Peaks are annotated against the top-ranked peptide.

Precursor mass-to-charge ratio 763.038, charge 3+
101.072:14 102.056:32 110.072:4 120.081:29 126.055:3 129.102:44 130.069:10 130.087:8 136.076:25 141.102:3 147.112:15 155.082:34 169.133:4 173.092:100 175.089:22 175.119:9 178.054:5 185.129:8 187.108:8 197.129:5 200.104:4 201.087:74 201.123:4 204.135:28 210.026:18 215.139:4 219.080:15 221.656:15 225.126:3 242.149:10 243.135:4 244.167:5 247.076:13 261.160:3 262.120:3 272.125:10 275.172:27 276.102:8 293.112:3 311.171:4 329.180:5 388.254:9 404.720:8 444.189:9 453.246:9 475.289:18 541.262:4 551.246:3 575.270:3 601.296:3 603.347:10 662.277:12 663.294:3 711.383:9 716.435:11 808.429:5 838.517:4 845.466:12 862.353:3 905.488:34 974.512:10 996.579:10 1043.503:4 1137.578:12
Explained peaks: 147.112 y1 +K | 204.135 y2 +G | 275.172 y3 +A | 475.289 y5 +VT | 603.347 y6 +Q | 716.435 y7 +L | 845.466 y8 +E | 974.512 y9 +E | 1137.578 y10 +Y | 129.102 y1-H2O | 130.087 y1-NH3 | 187.108 y2-NH3 | 272.125 internal-AEA | 311.171 internal-QVT-H2O | 329.180 internal-QVT | 101.072 Imm-Q | 102.056 Imm-E | 136.076 Imm-Y
Peptide: (+43.01)-EAEAWYQTKYEELQVTAGK
Probability: 99%
Other possibilities: n/a
PTMs: carbamylation on the N-terminus | Calculated monoisotopic mass: 2286.0804 Da | Bond coverage: 9 of 18 | Protein match: Keratin, type II cytoskeletal 79 (KRT79, Q5XKE5) | Protein positions: 332-350 | Taxon: Homo sapiens

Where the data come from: Species of origin: Homo sapiens. Recorded for this sample: material: colon tissue; method: LC-MS/MS, Q Exactive HF. Ion dissociation was performed by HCD.